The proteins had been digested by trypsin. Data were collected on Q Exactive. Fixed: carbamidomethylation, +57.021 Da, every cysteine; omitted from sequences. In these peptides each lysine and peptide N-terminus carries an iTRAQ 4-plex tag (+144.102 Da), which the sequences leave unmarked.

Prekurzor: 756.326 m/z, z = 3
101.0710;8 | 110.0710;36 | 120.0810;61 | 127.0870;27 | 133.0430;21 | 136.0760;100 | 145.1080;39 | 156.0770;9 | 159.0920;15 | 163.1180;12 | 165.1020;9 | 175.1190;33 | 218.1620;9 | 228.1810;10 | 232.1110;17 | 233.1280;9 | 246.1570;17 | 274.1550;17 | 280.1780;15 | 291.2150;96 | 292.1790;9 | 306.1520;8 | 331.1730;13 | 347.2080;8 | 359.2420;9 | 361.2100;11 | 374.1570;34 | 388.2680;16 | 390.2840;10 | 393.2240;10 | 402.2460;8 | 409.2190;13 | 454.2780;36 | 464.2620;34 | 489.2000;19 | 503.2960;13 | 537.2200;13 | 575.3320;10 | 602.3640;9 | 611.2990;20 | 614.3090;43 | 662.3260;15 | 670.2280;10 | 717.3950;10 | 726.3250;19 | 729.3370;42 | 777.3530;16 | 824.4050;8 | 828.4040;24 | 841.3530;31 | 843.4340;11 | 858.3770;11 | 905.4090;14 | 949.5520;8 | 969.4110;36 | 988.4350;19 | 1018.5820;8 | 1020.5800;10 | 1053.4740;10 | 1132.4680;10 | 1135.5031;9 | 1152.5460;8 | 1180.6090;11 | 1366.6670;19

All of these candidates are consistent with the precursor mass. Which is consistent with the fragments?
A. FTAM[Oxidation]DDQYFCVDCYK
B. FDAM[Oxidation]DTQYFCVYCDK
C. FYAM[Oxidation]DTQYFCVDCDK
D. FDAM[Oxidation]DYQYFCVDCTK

A fits best. Matched b and y ions: 15 for A, 9 for B, 2 for C and 2 for D.

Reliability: 0.99
Fragment annotation:
Imm-Y: 136.0760
y1: 291.2150
Imm-F: 120.0810
y3: 614.3090
y4: 729.3370
cleaved tag: 145.1080
y2: 454.2780
b7: 969.4110
b3: 464.2620
b6: 841.3530
y5: 828.4040
Imm-C(cam): 133.0430
b4: 611.2990
y6: 988.4350
b5: 726.3250
b6-64: 777.3530
b5-64: 662.3260
b7-64: 905.4090
b2: 393.2240
b8: 1132.4680
y7: 1135.5031
b1: 292.1790
Imm-Q: 101.0710